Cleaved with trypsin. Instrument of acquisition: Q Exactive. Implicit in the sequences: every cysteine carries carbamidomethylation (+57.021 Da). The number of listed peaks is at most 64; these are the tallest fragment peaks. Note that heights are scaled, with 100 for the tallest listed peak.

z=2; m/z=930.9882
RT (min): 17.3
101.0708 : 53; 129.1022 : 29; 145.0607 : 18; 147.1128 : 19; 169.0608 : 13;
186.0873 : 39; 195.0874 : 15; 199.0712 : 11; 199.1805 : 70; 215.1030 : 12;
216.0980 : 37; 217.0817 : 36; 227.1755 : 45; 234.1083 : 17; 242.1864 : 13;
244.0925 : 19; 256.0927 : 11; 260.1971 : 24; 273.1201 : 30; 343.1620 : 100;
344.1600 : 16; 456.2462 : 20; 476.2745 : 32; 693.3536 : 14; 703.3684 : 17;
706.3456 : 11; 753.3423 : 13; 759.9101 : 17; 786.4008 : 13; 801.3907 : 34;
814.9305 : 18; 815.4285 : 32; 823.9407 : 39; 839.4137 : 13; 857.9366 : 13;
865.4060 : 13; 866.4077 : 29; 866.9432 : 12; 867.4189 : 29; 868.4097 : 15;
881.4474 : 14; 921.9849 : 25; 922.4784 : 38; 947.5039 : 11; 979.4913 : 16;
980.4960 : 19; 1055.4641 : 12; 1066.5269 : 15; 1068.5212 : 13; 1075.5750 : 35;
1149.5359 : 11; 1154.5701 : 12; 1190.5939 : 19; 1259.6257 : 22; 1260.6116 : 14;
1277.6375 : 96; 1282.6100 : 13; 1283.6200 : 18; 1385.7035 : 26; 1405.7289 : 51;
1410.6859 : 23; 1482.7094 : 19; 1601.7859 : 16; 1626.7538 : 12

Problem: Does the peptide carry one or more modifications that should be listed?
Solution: No, there is none to report.

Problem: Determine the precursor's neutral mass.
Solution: Taking the proton mass 1.00728 off the m/z and then multiplying by 2 gives 1859.962 Da.

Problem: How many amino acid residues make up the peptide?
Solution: 16 residues long.

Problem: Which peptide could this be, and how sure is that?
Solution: VDQLKSDQSRLDSELK (99%)

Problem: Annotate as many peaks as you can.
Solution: 101.0708 imm. Q; 129.1022 y1-18; 147.1128 y1; 199.0712 internal-SE-18; 215.1030 b2; 216.0980 internal-QS; 217.0817 internal-SE; 242.1864 y2-18; 244.0925 internal-DQ; 260.1971 y2; 343.1620 b3; 456.2462 b4; 476.2745 y4; 693.3536 b12^2+; 703.3684 y12^2+; 759.9101 y13^2+; 786.4008 b7; 801.3907 b14^2+; 814.9305 y14-18^2+; 815.4285 y14-17^2+; 823.9407 y14^2+; 857.9366 b15^2+; 881.4474 y15^2+; 921.9849 p-18^2+; 922.4784 p-17^2+; 1075.5750 y9; 1190.5939 y10; 1259.6257 y11-18; 1260.6116 y11-17; 1277.6375 y11; 1385.7035 b12; 1405.7289 y12; 1601.7859 b14

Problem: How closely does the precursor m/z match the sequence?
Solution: The calculated m/z comes out at 930.9867, for an error of +1.6 ppm.

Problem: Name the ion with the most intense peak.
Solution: It is b3 at m/z 343.1620: the first 3 residues (VDQ), charge 1+.

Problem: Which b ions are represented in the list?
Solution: b2, b3, b4, b7, b12, b14 and b15.

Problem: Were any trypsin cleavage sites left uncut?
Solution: Uncut after K5 and R10; total 2.